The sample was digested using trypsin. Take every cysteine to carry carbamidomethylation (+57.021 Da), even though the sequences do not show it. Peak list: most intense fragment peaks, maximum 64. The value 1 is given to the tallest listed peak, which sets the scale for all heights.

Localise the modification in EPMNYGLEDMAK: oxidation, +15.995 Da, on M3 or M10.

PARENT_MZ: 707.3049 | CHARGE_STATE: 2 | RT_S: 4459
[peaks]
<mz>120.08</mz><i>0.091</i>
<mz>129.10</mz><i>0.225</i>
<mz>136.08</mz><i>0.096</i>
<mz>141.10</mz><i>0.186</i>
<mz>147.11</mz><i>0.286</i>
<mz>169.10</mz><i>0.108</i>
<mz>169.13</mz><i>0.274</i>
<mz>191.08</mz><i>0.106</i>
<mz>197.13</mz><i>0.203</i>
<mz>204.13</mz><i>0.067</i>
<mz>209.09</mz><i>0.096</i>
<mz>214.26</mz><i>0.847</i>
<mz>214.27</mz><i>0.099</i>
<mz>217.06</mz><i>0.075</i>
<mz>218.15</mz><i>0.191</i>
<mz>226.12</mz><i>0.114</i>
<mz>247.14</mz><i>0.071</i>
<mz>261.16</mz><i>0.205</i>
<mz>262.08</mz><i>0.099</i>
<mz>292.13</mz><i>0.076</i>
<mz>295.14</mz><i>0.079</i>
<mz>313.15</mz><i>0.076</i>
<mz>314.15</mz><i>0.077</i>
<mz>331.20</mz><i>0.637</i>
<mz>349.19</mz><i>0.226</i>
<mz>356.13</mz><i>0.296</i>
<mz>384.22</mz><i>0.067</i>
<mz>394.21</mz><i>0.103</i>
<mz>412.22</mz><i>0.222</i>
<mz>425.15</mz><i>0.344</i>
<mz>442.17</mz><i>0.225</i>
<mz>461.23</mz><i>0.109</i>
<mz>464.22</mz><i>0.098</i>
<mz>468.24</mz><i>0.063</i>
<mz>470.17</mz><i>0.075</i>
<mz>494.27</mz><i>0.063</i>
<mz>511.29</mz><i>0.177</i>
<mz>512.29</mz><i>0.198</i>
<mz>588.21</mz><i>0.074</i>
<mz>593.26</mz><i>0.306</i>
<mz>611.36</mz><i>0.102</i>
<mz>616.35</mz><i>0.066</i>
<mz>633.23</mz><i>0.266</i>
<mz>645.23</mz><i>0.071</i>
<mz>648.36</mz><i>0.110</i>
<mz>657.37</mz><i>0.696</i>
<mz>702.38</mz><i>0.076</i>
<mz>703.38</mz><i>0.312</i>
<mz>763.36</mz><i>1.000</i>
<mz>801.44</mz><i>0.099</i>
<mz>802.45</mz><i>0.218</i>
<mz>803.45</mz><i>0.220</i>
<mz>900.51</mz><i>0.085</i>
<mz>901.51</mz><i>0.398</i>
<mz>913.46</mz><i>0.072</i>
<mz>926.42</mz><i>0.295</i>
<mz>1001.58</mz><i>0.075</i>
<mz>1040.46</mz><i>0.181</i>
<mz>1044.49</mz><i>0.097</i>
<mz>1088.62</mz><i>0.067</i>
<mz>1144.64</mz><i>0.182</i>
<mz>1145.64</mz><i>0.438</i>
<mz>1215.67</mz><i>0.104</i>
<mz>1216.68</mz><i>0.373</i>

y5 at 593.26, y7 at 763.36 and y8 at 926.42: consistent with M3, not with M10. The modification is assigned to M3: EPM[Oxidation]NYGLEDMAK.

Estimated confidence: 99%
Peak assignments: y1-H2O at 129.10; immonium Y at 136.08; y1 at 147.11; b2-H2O at 209.09; y2 at 218.15; y3 at 349.19; b3-H2O at 356.13; int(M[Oxidation]NY) at 425.15; y4 at 464.22; b4-H2O at 470.17; y5 at 593.26; b5-H2O at 633.23; y7 at 763.36; y8 at 926.42; y9 at 1040.46
Apparently also in the isolation window: VPAGSVVVSGNLPSK [z=2] - b2 at 197.13; y3 at 331.20; b5 at 412.22; b6 at 511.29; y7 at 702.38; y8 at 801.44; y9 at 900.51